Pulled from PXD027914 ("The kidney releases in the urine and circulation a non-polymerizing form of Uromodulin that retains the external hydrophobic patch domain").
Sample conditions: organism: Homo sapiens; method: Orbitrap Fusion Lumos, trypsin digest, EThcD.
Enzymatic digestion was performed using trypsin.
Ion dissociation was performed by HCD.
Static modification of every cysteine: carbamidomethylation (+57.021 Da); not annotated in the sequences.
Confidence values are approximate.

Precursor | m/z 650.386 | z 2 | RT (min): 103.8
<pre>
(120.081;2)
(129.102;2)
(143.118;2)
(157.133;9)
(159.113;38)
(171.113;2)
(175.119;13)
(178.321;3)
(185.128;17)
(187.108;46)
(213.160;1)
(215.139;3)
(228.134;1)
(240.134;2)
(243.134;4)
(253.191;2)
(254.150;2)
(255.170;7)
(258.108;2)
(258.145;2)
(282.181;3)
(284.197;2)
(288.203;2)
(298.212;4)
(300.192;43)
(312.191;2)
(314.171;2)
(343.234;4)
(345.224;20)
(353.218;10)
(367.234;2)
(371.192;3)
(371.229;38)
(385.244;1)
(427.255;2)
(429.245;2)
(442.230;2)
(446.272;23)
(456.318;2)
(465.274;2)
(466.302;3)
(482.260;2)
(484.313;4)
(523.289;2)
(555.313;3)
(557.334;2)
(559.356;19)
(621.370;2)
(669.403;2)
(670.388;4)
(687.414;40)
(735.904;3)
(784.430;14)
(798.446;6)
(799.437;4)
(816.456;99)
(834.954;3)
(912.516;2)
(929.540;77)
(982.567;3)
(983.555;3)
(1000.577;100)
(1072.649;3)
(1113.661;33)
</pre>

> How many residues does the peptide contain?
The peptide has 12 residues.

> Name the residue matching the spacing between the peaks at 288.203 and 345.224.
Gap 57.021: glycine (G), residue mass 57.021.

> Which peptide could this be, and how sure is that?
SVIAIEQLTGIR
How sure: secure

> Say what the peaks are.
175.119 = y1, 288.203 = y2, 345.224 = y3, 446.272 = y4, 559.356 = y5, 687.414 = y6, 816.456 = y7, 929.540 = y8, 465.274 = y8²⁺, 1000.577 = y9, 1113.661 = y10, 557.334 = y10²⁺, 187.108 = b2, 300.192 = b3, 371.229 = b4, 484.313 = b5, 429.245 = y4-NH3, 669.403 = y6-H2O, 670.388 = y6-NH3, 798.446 = y7-H2O, 799.437 = y7-NH3, 912.516 = y8-NH3, 982.567 = y9-H2O, 983.555 = y9-NH3, 282.181 = b3-H2O, 353.218 = b4-H2O, 466.302 = b5-H2O, 159.113 = a2, 343.234 = a4, 456.318 = a5, 143.118 = int. GI-CO, 157.133 = int. IA-CO, 171.113 = int. GI, 185.128 = int. IA, 213.160 = int. VI, 215.139 = int. LT, 243.134 = int. IE, 258.108 = int. EQ, 284.197 = int. VIA, 298.212 = int. IAI, 314.171 = int. AIE, 371.192 = int. IEQ, 385.244 = int. LTGI, 427.255 = int. IAIE, 442.230 = int. AIEQ